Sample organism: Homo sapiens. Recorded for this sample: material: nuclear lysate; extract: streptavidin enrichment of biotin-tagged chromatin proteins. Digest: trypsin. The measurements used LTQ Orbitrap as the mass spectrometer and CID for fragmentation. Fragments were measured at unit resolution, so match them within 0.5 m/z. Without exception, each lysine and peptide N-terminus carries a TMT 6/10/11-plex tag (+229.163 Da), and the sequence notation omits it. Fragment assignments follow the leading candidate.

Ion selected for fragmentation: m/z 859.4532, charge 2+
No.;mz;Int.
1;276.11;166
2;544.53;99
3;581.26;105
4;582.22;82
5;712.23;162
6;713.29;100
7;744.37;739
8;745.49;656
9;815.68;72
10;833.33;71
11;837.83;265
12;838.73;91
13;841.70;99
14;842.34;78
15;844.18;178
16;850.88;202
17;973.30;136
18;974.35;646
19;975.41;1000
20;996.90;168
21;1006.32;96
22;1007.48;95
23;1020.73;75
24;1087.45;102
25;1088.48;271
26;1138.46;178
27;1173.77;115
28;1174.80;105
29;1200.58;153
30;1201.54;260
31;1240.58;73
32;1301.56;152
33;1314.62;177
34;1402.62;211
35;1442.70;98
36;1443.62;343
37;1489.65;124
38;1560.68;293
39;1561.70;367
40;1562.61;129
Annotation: 276.11 = y2 +TR; 744.37 = y6; 581.26 = b3 +STY; 712.23 = b4 +M; 974.35 = b6 +FD; 1087.45 = b7 +L; 1200.58 = b8 +L; 1442.70 = b10 +LE
Match: STYMFDLLLETR
Probability: 0.99
PTMs: only the fixed ones | Monoisotopic mass: 1716.8959 Da | Explained intensity: 25% | Protein match: Ubiquitin carboxyl-terminal hydrolase 47 (USP47, Q96K76) | Organism: Homo sapiens | Measured neutral mass: 1716.892 Da